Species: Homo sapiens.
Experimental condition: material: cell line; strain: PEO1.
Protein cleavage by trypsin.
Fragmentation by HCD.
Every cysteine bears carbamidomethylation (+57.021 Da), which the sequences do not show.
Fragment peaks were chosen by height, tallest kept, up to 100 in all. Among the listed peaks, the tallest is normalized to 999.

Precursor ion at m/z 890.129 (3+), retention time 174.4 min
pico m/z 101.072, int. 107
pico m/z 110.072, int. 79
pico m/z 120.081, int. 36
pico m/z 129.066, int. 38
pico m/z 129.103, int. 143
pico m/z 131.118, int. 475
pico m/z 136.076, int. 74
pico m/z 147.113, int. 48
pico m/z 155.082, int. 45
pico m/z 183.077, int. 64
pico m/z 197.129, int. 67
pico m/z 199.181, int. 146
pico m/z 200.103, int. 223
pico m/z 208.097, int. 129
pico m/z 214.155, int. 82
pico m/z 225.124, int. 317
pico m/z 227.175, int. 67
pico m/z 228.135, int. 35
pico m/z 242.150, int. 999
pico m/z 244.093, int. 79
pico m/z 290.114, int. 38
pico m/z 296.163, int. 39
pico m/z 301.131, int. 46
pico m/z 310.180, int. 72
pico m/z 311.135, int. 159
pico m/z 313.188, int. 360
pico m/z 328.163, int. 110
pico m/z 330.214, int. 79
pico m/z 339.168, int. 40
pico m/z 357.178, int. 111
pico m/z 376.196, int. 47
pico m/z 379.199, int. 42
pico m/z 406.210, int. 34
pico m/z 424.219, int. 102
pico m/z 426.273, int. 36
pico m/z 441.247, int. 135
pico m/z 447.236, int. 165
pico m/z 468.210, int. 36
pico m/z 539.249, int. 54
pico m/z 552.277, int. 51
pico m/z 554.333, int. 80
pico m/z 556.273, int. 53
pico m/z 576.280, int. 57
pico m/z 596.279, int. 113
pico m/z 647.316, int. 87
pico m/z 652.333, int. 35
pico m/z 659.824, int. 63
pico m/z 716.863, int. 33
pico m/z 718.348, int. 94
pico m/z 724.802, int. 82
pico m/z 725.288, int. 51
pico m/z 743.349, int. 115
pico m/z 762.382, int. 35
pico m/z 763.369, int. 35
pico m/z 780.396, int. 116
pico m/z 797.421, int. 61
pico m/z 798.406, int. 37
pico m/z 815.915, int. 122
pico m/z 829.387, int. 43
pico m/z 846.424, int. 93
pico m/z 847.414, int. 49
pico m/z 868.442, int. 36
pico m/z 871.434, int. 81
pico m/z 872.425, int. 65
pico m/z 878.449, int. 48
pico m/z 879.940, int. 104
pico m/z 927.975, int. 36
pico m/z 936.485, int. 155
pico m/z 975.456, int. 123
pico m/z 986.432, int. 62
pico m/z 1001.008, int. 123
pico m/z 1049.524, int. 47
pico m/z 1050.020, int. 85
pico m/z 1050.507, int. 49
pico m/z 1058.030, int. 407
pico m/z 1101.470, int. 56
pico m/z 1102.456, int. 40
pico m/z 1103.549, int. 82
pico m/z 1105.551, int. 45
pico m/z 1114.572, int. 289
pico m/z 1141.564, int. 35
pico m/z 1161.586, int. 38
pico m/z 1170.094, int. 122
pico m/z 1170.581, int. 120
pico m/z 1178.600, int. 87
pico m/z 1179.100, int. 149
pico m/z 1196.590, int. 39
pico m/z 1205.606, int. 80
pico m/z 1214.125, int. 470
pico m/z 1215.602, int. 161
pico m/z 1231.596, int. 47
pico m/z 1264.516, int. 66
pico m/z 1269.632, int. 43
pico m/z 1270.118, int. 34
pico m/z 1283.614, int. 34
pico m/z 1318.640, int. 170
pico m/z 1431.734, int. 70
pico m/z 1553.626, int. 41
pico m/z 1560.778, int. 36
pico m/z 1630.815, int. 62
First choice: LQAQLNELQAQLSQKEQAAEHYK (99%)
Mods: none; Chemical formula: C115H186N34O39
Marked peaks:
* 242.150 = b2
* 1214.125 = y21(2+)
* 1058.030 = y18(2+)
* 313.188 = b3
* 225.124 = b2-NH3
* 1114.572 = y19(2+)
* 200.103 = internal-QA
* 1318.640 = y11
* 447.236 = y3
* 936.485 = y16(2+)
* 1179.100 = y20(2+) 13C
* 129.103 = y1-H2O
* 441.247 = b4
* 1001.008 = y17(2+)
* 975.456 = y8
* 815.915 = y14(2+)
* 1170.094 = y20-NH3(2+)
* 780.396 = y13(2+)
* 357.178 = internal-LNE
* 328.163 = internal-QAQ
* 101.072 = imm Q
* 879.940 = y15(2+)
* 424.219 = b4-NH3
* 718.348 = y6
* 647.316 = y5
* 1178.600 = y20(2+)
* 1050.020 = y18-NH3(2+) 13C
* 1103.549 = y9
* 214.155 = a2
* 871.434 = y15-NH3(2+)
* 554.333 = b5
* 1205.606 = y21-NH3(2+)
* 110.072 = imm H
* 244.093 = internal-NE
* 136.076 = imm Y
* 310.180 = y2
* 1431.734 = y12
* 659.824 = y11(2+)
* 1630.815 = y14
* 797.421 = b7
* 576.280 = y4
* 552.277 = y9(2+)
* 147.113 = y1
* 1049.524 = y18-NH3(2+)
* 301.131 = internal-HY
* 1269.632 = y22-NH3(2+)
* 829.387 = y7-NH3
* 339.168 = internal-LNE-H2O
* 296.163 = b3-NH3
* 927.975 = y16-NH3(2+)
* 228.135 = internal-LN